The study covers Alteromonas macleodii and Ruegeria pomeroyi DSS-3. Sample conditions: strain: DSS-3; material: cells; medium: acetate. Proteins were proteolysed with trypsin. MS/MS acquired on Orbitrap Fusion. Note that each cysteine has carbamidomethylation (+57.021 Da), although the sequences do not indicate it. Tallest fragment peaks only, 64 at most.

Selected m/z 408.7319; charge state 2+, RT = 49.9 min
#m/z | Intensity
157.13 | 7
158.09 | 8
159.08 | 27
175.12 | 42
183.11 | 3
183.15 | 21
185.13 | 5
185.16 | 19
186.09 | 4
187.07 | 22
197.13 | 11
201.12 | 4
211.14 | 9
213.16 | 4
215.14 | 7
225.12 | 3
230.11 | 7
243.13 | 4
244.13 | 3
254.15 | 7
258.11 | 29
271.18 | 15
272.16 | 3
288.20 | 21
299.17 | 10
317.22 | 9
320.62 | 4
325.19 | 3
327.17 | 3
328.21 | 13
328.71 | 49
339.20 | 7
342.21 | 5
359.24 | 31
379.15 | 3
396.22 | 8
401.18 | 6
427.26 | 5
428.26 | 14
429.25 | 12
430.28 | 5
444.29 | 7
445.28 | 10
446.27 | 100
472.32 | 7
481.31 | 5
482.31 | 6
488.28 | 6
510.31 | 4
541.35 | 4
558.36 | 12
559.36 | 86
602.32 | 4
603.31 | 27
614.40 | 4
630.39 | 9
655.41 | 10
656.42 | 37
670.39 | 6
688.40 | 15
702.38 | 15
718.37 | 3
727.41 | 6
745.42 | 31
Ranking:
1. AGELSAIR (99%)
Modifications: none
Molecular formula: C34H61N11O12
Calculated mass: 815.4501 Da
Intensity explained: 55%
Bonds covered: 7 of 7
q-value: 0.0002
Taxon: Ruegeria pomeroyi
Precursor neutral mass: 815.449 Da
Stretches of unproven order: none
Fragment assignments: y1 (175.12), y2 (288.20), y3 (359.24), y4 (446.27), y5 (559.36), y6 (688.40), y7 (745.42), b3 (258.11), y1-NH3 (158.09), y2-NH3 (271.18), y3-NH3 (342.21), y4-H2O (428.26), y5-H2O (541.35), y6-H2O (670.39), y7-H2O (727.41), a3 (230.11), int. AI-CO (157.13), int. LS-H2O (183.11), int. AI (185.13), int. GE (187.07), int. LS (201.12), int. EL-CO (215.14), int. EL-H2O (225.12), int. EL (243.13), int. LSA-H2O (254.15), int. LSA (272.16)
Probable co-eluting peptide: SAPLQGLK (2+, m/z 407.24): b2 (159.08), y3 (317.22), y4 (445.28), y5 (558.36), y6 (655.41)